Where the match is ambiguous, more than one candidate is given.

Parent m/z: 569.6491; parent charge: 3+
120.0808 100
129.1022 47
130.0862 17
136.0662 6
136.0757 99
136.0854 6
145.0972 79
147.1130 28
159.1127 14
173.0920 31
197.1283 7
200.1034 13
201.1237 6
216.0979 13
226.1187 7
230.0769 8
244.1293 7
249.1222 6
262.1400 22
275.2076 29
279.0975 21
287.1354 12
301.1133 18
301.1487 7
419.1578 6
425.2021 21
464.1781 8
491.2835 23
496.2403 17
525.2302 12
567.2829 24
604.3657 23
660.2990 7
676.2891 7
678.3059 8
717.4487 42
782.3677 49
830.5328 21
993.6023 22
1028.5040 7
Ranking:
#1 TAQLDNAYILLTDKK: almost certain
Theoretical neutral mass: 1705.9251 Da
Bond coverage: 9 of 14
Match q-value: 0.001
From protein: Chaperonin GroEL (groEL, P42383)
Neutral mass: 1705.925 Da
Peptide ends: one end was not made by the enzyme
Order not fixed by the main ion series: T1-A2, L4-A7, T12-D13
Matched peaks: y1-H2O at 129.1022, y1-NH3 at 130.0862, imm Y at 136.0757, a2 at 145.0972, y1 at 147.1130, b2 at 173.0920, int(AQ) at 200.1034, int(DN) at 230.0769, int(DK) at 244.1293, y2 at 275.2076, int(DNA) at 301.1133, b3 at 301.1487, int(DNAY) at 464.1781, y4 at 491.2835, y5 at 604.3657, y6 at 717.4487, y7 at 830.5328, y8 at 993.6023

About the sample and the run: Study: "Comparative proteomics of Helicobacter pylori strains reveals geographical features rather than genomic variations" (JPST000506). Sample conditions: organism: Helicobacter pylori. Proteins were cut into peptides with trypsin.